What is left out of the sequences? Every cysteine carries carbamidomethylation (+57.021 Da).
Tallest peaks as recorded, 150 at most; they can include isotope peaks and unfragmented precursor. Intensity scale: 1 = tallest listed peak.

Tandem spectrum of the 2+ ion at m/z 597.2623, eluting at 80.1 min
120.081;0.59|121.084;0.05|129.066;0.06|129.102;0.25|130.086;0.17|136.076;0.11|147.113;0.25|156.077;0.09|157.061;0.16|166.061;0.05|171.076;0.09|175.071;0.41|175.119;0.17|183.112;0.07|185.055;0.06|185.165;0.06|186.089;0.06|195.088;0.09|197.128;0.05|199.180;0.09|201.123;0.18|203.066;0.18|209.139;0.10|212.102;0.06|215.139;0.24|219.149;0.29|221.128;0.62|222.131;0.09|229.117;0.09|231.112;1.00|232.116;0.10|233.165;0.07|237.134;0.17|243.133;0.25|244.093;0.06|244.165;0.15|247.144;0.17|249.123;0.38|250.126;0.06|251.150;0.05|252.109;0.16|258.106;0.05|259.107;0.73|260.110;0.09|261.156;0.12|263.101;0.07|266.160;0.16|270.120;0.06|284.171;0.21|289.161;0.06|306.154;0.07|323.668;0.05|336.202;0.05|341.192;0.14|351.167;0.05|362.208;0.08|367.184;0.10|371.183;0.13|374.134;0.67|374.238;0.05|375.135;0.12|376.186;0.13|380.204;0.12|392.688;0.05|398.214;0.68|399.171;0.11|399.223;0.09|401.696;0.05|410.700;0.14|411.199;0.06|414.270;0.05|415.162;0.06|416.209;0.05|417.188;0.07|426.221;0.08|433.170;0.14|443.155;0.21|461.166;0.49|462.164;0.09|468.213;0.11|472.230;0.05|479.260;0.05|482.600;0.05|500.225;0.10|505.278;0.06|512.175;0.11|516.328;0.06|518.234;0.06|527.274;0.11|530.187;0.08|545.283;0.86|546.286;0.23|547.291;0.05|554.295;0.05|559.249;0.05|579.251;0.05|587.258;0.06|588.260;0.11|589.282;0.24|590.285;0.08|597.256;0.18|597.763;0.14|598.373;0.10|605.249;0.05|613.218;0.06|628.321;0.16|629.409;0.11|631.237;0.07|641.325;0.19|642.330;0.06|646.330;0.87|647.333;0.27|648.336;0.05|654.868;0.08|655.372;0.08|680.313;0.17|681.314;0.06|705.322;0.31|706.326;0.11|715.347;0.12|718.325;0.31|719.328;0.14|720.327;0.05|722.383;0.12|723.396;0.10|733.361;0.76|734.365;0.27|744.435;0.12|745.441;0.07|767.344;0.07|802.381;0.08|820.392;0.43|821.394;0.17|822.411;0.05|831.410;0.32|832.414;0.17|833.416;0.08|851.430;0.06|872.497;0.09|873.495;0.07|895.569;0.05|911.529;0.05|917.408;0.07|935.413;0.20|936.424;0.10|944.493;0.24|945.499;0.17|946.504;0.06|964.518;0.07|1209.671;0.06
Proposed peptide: (-17.03)-QFDSSTFGGHK
Reliability: near certain, 99%
Matched intensity: 59% | Organism: Homo sapiens | Order taken from the database: Q1-F2
Peaks accounted for: 147.11 y1, 284.17 y2, 341.19 y3, 398.21 y4, 545.28 y5, 646.33 y6, 323.67 y6++, 733.36 y7, 367.18 y7++, 820.39 y8, 410.70 y8++, 935.41 y9, 468.21 y9++, 259.11 b2, 374.13 b3, 461.17 b4, 129.10 y1-H2O, 130.09 y1-NH3, 266.16 y2-H2O, 380.20 y4-H2O, 628.32 y6-H2O, 715.35 y7-H2O, 802.38 y8-H2O, 401.70 y8-H2O++, 917.41 y9-H2O, 443.16 b4-H2O, 530.19 b5-H2O, 631.24 b6-H2O, 231.11 a2, 433.17 a4, 588.26 precursor-H2O++, 157.06 internal-SS-H2O, 175.07 internal-SS, 185.06 internal-DS-H2O, 195.09 internal-GH, 203.07 internal-DS, 221.13 internal-TF-CO, 249.12 internal-TF, 252.11 internal-GGH, 263.10 internal-FD, 120.08 Imm-F, 121.08 Imm-F isotope, 222.13 internal-TF-CO isotope, 232.12 a2 isotope, 250.13 internal-TF isotope, 260.11 b2 isotope, 375.14 b3 isotope, 411.20 y8++ isotope, 546.29 y5 isotope, 547.29 y5 2nd isotope, 647.33 y6 isotope, 648.34 y6 2nd isotope, 734.37 y7 isotope, 821.39 y8 isotope, 936.42 y9 isotope
Apparently also in the isolation window: LEVHVSLHQDLVNRK/3 at m/z 596.33, with 243.13 b2, 479.26 b4, 516.33 y4, 629.41 y5, 744.44 y6, 872.50 y7, 1209.67 y10

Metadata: Source organism: Homo sapiens. Conditions of this sample: run type: fraction series; strain: HEK293; material: cells; dose: 250 µg peptide; fraction: 06. The enzyme used for digestion was trypsin. Fragmentation by HCD.